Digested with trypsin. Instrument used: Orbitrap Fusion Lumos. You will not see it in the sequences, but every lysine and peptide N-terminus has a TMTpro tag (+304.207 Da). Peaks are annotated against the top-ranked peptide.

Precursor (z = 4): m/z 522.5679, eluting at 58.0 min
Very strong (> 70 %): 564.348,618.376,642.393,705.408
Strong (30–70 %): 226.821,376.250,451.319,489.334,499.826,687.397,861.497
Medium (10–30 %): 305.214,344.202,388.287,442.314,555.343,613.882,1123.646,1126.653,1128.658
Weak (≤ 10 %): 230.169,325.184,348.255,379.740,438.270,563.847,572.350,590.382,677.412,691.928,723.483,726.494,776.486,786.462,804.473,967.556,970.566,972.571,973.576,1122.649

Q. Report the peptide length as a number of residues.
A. 11 amino acid residues.

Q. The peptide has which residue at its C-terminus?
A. K, lysine.

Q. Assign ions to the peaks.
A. [(451.319, "y1 +K"), (442.314, "y2^2+ +K"), (499.826, "y3^2+ +D"), (564.348, "y4^2+ +E"), (613.882, "y5^2+ +V"), (642.393, "y6^2+ +G"), (691.928, "y7^2+ +V"), (376.250, "b1 +A"), (489.334, "b2 +L"), (618.376, "b3 +E"), (705.408, "b4 +S"), (804.473, "b5 +V"), (861.497, "b6 +G"), (555.343, "y4-H2O^2+"), (687.397, "b4-H2O"), (786.462, "b5-H2O"), (348.255, "a1"), (590.382, "a3"), (677.412, "a4"), (776.486, "a5"), (305.214, "cleaved tag")]

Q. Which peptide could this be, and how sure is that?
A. ALESVGVEDKK
Confidence: 99%

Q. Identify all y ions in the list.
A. y1, y2, y3, y4, y5, y6 and y7.

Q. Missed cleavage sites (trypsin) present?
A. 1 altogether: after K10.

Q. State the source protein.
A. Ribosome maturation factor RimP (rimP, Q6MMS8), residues 114 to 124.